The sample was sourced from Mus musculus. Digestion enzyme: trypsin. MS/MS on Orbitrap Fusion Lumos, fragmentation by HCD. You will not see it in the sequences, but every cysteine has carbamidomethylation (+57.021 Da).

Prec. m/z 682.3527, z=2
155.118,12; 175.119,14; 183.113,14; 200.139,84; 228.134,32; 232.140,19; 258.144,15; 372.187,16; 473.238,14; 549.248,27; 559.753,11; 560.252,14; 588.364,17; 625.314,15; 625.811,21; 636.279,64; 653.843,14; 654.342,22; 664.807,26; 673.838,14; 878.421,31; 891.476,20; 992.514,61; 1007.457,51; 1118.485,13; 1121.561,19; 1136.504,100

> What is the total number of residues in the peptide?
It contains 10 residues.

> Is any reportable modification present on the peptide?
The answer is yes: a diglycine remnant of ubiquitin on K1.

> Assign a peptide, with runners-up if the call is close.
1. K(gg)ETSTDKWVR | 99%

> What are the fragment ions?
992.514 y(8)
891.476 y(7)
1121.561 y(9)
588.364 y(4)
372.187 b(2)
473.238 b(3)
673.838 precursor-NH3²⁺
175.119 y(1)

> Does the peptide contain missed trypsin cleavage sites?
1, on the C-terminal side of K7.

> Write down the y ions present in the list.
y1, y4, y7, y8 and y9.